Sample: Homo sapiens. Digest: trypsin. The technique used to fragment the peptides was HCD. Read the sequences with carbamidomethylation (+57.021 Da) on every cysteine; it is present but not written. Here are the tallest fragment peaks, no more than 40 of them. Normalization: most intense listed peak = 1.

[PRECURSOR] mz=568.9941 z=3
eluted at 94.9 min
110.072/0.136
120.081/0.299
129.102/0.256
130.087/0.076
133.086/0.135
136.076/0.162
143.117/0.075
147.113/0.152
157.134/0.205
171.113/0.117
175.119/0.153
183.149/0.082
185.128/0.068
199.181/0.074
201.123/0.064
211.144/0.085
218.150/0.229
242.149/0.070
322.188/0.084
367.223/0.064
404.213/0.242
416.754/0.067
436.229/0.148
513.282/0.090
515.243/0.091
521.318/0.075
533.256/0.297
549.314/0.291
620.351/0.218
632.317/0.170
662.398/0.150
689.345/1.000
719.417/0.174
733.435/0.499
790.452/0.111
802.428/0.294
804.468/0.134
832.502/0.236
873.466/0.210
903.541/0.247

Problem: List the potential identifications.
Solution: {"IAHNIIAVALGVEGEAK": 0.99}

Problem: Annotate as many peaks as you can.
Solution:
* 110.072 = H immonium
* 129.102 = y1-H2O
* 130.087 = y1-NH3
* 143.117 = AV-CO internal
* 147.113 = y1
* 157.134 = a2
* 171.113 = AV internal
* 185.128 = b2
* 201.123 = y2-NH3
* 218.150 = y2
* 242.149 = AVA internal
* 322.188 = b3
* 367.223 = b7²⁺
* 404.213 = y4
* 416.754 = b8²⁺
* 436.229 = b4
* 513.282 = y11-H2O²⁺
* 515.243 = y5-H2O
* 521.318 = a5
* 533.256 = y5
* 549.314 = b5
* 662.398 = b6
* 689.345 = y7
* 733.435 = b7
* 802.428 = y8
* 832.502 = b8
* 873.466 = y9
* 903.541 = b9